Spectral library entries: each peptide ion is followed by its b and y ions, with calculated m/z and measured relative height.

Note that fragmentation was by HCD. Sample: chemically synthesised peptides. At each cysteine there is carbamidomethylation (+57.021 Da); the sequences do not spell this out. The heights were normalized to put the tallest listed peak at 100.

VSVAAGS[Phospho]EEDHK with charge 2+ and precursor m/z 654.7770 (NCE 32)
1023.378  100.0 (y9)
952.341  53.0 (y8)
881.304  23.0 (y7)
657.284  19.0 (y5)
561.727  38.0 (y10(2+))
528.241  18.0 (y4)
512.193  40.0 (y9(2+))
476.674  29.0 (y8(2+))
399.199  13.0 (y3)
357.213  27.0 (b4)
286.176  38.0 (b3)
284.172  62.0 (y2)
187.108  89.0 (b2)
147.113  44.0 (y1)

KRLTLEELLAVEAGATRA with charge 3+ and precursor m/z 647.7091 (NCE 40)
1167.710  12.0 (b10)
1096.672  12.0 (b9)
983.588  37.0 (b8)
958.532  16.0 (y10)
870.504  58.0 (b7)
845.448  60.0 (y9)
774.410  66.0 (y8)
741.462  18.0 (b6)
675.342  89.0 (y7)
612.419  10.0 (b5)
548.840  7.0 (b9(2+))
546.299  100.0 (y6)
499.335  3.0 (b4)
492.298  30.0 (b8(2+))
475.262  73.0 (y5)
435.756  22.0 (b7(2+))
418.241  12.0 (y4)
371.235  6.0 (b6(2+))
347.204  11.0 (y3)
285.203  6.0 (b2)
246.156  5.0 (y2)

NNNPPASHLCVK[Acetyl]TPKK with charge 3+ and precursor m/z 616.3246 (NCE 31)
1407.778  4.0 (y12)
1015.597  4.0 (y8)
902.513  6.0 (y7)
809.940  12.0 (y14(2+))
752.919  100.0 (y13(2+))
742.482  1.0 (y6)
704.392  32.0 (y12(2+))
655.866  3.0 (y11(2+))
643.414  3.0 (y5)
620.348  3.0 (y10(2+))
473.308  3.0 (y4)
372.261  6.0 (y3)
343.136  6.0 (b3)
229.093  21.0 (b2)
147.113  3.0 (y1)